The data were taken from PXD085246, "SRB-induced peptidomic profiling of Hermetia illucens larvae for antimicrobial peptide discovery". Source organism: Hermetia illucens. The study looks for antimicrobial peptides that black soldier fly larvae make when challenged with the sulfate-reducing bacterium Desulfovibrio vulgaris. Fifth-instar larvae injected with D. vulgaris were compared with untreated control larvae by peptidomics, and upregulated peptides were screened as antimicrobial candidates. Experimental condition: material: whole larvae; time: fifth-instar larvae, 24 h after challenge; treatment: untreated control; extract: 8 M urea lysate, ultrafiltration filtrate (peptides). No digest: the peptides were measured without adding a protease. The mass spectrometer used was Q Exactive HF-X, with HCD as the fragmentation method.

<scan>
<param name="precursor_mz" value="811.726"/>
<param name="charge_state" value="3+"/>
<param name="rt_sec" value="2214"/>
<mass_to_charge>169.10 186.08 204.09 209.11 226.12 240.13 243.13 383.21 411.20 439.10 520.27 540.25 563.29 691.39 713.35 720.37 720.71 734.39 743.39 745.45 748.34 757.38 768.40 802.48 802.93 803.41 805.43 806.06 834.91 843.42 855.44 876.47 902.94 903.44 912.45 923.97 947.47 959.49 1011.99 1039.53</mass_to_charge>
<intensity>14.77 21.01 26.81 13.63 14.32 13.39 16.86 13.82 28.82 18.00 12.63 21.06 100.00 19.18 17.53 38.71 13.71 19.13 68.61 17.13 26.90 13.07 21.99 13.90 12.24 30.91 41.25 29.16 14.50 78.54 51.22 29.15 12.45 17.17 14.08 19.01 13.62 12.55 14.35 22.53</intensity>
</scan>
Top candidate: [Gln->pyro-Glu]-QWIEAHPYKEEYANKPQRY - 0.99
PTMs: cyclisation to pyroglutamate on the N-terminus | Bond coverage: 9 of 18 | Measured neutral mass: 2432.156 Da | Order not fixed by the main ion series: Q1-I3, A5-H6, P7-Y8, K9-E11, P16-Y19
Fragment ions: {"int. AH": 209.11, "int. PQ": 226.12, "int. IE": 243.13, "a3+": 383.21, "b3+": 411.20, "y8++": 520.27, "b4+": 540.25, "y4+": 563.29, "y5+": 691.39, "y11++": 713.35, "b6+": 748.34, "y6+": 805.43, "precursor-NH3+++": 806.06, "y13-NH3++": 834.91, "y13++": 843.42, "y7+": 876.47, "y14-H2O++": 902.94, "y14-NH3++": 903.44, "y15++": 947.47, "y16++": 1011.99, "y8+": 1039.53}